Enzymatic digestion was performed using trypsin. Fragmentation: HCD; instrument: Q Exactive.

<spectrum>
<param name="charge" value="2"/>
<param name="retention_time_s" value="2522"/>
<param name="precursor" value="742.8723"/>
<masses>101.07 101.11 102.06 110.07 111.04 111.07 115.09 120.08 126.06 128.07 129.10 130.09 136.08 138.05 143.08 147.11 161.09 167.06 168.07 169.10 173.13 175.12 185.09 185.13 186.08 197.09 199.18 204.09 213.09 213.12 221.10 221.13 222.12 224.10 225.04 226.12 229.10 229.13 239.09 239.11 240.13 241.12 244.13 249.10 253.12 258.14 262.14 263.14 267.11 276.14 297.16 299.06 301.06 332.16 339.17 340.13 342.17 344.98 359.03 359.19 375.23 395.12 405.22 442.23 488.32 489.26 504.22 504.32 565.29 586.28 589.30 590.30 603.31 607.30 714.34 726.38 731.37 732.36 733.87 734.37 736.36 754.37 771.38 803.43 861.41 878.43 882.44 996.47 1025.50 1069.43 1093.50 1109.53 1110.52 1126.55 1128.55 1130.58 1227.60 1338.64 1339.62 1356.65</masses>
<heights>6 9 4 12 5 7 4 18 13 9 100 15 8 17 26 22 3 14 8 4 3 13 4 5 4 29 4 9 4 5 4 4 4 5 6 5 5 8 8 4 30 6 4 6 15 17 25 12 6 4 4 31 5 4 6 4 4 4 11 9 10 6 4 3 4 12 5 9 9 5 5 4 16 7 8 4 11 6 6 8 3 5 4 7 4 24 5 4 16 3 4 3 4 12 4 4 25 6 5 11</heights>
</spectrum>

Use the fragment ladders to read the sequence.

The precursor m/z of 742.8723 at charge 2+ translates to a neutral mass of 1483.730 Da.

y ladder from the C-terminus, baseline water + proton = 19.018:
y1 147.11: +128.09 = K
y2 262.14: +115.03 = D
y3 375.23: +113.09 = L/I
y4 489.26: +114.03 = N
y5 603.31: +114.05 = N
y6 731.37: +128.06 = Q
y7 878.43: +147.06 = F
y8 1025.50: +147.07 = F
y9 1126.55: +101.05 = T
y10 1227.60: +101.05 = T
y11 1356.65: +129.05 = E
The last y ion falls 128.09 short of MH+, which corresponds to K

Stepping through the b ions from the N-terminus, beginning from a proton (1.007):
b2 258.14: +257.13 = perhaps A + W, or E + K, or R + T (order unknown)
b3 359.19: +101.05 = T
b5 607.30: +248.11 = perhaps F + T (order unknown)
b6 754.37: +147.07 = F
b7 882.44: +128.07 = Q
b8 996.47: +114.03 = N
b9 1110.52: +114.05 = N
b11 1338.64: +228.12 = perhaps D + L/I, or E + V (order unknown)
Mass difference, last b ion to MH+ minus H2O: 128.09 = K

The matching peptide is KETTFFQNNLDK; 1483.731 Da is its calculated mass. Note that the steps do not separate L from I.

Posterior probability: 99%
Peaks accounted for: 147.11 -> y1; 262.14 -> y2; 375.23 -> y3; 489.26 -> y4; 603.31 -> y5; 731.37 -> y6; 878.43 -> y7; 1025.50 -> y8; 1126.55 -> y9; 1227.60 -> y10; 1356.65 -> y11; 258.14 -> b2; 359.19 -> b3; 607.30 -> b5; 754.37 -> b6; 882.44 -> b7; 996.47 -> b8; 1110.52 -> b9; 1338.64 -> b11; 129.10 -> y1-H2O; 130.09 -> y1-NH3; 244.13 -> y2-H2O; 586.28 -> y5-NH3; 714.34 -> y6-NH3; 861.41 -> y7-NH3; 1109.53 -> y9-NH3; 1339.62 -> y11-NH3; 240.13 -> b2-H2O; 241.12 -> b2-NH3; 442.23 -> b4-H2O; 589.30 -> b5-H2O; 736.36 -> b6-H2O; 1093.50 -> b9-NH3; 101.11 -> a1; 733.87 -> precursor-H2O(2+); 734.37 -> precursor-NH3(2+); 276.14 -> int FQ; 342.17 -> int NNL; 504.22 -> int FQNN; 101.07 -> Imm-Q; 102.06 -> Imm-E; 120.08 -> Imm-F